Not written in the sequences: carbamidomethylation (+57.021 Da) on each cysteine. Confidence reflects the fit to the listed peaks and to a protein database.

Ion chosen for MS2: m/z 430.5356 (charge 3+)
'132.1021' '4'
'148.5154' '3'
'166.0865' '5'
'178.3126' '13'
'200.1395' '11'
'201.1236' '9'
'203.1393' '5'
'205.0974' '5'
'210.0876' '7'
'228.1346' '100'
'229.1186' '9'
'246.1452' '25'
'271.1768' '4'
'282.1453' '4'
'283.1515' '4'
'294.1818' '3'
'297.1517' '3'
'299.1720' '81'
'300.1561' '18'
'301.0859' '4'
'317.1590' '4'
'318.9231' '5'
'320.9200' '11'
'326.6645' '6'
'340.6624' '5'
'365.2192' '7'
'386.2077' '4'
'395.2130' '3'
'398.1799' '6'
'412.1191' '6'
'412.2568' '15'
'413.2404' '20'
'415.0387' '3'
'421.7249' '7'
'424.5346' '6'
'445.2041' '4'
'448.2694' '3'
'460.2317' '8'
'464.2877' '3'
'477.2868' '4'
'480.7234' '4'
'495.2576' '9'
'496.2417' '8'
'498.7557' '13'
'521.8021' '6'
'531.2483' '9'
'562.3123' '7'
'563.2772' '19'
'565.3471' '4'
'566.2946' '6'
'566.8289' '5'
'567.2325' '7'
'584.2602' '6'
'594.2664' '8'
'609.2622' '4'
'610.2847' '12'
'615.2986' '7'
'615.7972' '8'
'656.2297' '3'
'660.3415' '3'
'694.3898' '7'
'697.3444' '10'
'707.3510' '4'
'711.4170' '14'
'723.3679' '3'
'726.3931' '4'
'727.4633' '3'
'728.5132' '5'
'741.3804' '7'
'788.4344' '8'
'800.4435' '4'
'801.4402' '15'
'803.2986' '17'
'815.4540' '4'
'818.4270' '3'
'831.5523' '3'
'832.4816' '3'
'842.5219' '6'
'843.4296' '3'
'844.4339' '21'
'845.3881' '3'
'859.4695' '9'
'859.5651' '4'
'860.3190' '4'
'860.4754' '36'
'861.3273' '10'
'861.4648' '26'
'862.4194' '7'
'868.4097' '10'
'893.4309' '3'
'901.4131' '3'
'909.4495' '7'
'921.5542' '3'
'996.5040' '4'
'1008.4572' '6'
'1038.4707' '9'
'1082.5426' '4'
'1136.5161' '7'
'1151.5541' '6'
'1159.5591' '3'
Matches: {"HQDWLNGKEY": "99%"}
Modified residues: none; Theoretical neutral mass: 1288.5836 Da; Precursor mass error: +1.0 ppm; Explained intensity: 17%; Neutral mass: 1288.585 Da; Order taken from the database: none
What each peak is: {"c9++": 563.2772, "c8++": 498.7557, "y5": 610.2847, "c7": 868.4097, "c5": 697.3444, "y4": 496.2417, "z5": 594.2664, "y7": 909.4495, "b4": 567.2325, "z9": 1136.5161, "c4": 584.2602, "c3": 398.1799, "z8": 1008.4572, "precursor-H2O+++": 424.5346, "b5++": 340.6624, "c8": 996.5040, "c2": 283.1515, "c2-H": 282.1453, "z6": 707.3510, "z7": 893.4309, "y6": 723.3679}

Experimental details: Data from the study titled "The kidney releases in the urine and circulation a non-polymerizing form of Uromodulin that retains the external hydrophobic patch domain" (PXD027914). Sample source (organism): Homo sapiens. Sample conditions: method: Orbitrap Fusion Lumos, chymotrypsin digest, EThcD. Proteins were subjected to digestion with chymotrypsin. Fragmented by EThcD.